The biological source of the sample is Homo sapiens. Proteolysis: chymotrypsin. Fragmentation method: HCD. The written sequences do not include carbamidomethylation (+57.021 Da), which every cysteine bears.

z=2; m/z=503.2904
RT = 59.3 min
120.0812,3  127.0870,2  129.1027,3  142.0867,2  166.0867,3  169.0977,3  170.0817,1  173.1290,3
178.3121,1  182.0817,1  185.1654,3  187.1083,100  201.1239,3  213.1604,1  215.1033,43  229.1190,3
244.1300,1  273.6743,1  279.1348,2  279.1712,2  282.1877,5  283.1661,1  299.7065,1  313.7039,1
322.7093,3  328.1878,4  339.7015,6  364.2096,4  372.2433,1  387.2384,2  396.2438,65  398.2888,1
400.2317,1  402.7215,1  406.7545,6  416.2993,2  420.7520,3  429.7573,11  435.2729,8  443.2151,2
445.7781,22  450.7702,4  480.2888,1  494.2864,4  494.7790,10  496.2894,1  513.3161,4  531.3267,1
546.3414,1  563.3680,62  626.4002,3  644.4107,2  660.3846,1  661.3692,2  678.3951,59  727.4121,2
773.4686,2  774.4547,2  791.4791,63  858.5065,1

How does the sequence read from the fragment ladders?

For precursor m/z 503.2904 and charge 2+: neutral mass 1004.566 Da.

y series, reading in from the C-terminus, initial value water plus a proton (19.018):
y1 166.0867: +147.0689 = F
y2 279.1712: +113.0845 = L/I
y3 435.2729: +156.1017 = R
y4 563.3680: +128.0951 = K
y5 678.3951: +115.0271 = D
y6 791.4791: +113.0840 = L/I
What is left from the last y ion to MH+: 214.09 = a mass that would fit D + V

b ladder from the N-terminus, baseline proton = 1.007:
b2 215.1033: +214.0960 = a mass that would fit D + V
b3 328.1878: +113.0845 = L/I
b4 443.2151: +115.0273 = D
b6 727.4121: +284.1970 = a mass that would fit K + R
Interval from the last b ion to the full peptide (MH+ less H2O): 260.15 = a mass that would fit F + L/I

From these steps alone: {214.0960}LDKRLF. L stands for leucine or isoleucine, which have the same mass.

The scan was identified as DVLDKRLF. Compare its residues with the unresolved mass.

The gap of 214.0960 is DV, calculated 214.095.
The whole peptide comes to 1004.565 Da, against 1004.566 measured.

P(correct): 99%
Matched peaks: 166.0867 (y1 +F), 279.1712 (y2 +L), 435.2729 (y3 +R), 563.3680 (y4 +K), 282.1877 (y4 2+), 678.3951 (y5 +D), 339.7015 (y5 2+), 791.4791 (y6 +L), 396.2438 (y6 2+), 445.7781 (y7 2+ +V), 215.1033 (b2 +DV), 328.1878 (b3 +L), 443.2151 (b4 +D), 727.4121 (b6 +KR), 364.2096 (b6 2+), 420.7520 (b7 2+ +L), 546.3414 (y4-NH3), 273.6743 (y4-NH3 2+), 660.3846 (y5-H2O), 661.3692 (y5-NH3), 773.4686 (y6-H2O), 774.4547 (y6-NH3), 387.2384 (y6-H2O 2+), 187.1083 (a2), 494.2864 (parent-H2O 2+), 494.7790 (parent-NH3 2+), 185.1654 (int VL-CO), 201.1239 (int LD-CO), 213.1604 (int VL), 229.1190 (int LD), 244.1300 (int DK), 398.2888 (int KRL), 400.2317 (int DKR), 513.3161 (int LDKR), 120.0812 (imm. F)